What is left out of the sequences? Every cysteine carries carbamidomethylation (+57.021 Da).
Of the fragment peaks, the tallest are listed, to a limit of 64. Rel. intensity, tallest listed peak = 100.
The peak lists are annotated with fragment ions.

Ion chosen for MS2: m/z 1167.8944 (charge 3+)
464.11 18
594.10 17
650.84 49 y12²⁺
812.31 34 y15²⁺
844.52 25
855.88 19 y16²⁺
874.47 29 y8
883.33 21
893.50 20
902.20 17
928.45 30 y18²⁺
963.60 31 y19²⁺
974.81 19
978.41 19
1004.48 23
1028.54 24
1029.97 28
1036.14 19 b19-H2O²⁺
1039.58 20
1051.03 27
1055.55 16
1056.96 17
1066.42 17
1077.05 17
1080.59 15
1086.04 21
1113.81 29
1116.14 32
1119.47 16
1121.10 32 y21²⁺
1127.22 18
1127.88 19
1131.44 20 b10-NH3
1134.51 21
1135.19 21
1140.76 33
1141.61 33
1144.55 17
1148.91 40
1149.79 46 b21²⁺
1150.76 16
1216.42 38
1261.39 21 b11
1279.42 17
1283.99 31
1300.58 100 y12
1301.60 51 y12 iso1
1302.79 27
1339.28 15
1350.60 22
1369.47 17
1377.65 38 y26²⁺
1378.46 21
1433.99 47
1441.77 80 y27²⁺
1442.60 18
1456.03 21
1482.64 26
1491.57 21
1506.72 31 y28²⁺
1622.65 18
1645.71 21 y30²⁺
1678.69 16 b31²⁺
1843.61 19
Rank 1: DPDYEQGETLLWEASGSPLIPLSEFSHPSTAK (confidence 0.90)
Calculated mass: 3500.6624 Da | Error: -0.3 ppm | Share of listed intensity explained: 39% | Measured neutral mass: 3500.661 Da

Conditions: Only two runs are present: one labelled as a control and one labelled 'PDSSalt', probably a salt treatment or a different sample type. The proteins were cleaved with trypsin. The peptide ions were fragmented by CID. Low-resolution MS/MS; allow 0.5 m/z on fragment masses.